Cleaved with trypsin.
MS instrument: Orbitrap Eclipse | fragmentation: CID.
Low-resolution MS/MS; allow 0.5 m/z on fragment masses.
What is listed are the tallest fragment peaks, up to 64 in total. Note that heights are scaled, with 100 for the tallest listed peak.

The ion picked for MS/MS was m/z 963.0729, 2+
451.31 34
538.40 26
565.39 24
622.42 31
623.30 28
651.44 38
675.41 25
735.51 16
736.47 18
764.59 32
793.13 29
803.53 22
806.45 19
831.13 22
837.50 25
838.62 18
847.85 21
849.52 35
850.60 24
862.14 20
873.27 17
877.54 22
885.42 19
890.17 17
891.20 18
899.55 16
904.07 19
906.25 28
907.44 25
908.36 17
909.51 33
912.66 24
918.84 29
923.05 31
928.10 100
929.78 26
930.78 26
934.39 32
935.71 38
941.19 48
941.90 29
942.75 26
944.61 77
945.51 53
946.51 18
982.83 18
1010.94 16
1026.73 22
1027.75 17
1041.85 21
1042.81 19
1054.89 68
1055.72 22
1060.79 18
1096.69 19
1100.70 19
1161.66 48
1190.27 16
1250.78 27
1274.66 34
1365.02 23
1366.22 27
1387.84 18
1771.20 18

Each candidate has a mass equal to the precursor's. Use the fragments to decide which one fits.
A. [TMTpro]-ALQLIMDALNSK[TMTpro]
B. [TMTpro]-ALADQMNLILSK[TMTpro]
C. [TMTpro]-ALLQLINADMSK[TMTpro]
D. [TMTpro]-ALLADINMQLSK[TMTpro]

Answer: B
Matched b and y ion counts: 3 for A, 13 for B, 3 for C and 5 for D.

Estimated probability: 0.99
Peak labels: 451.31 is y1, 538.40 is y2, 651.44 is y3, 675.41 is b4, 764.59 is y4, 803.53 is b5, 877.54 is y5, 934.39 is b6, 1161.66 is b8, 1250.78 is y8, 1274.66 is b9, 1387.84 is b10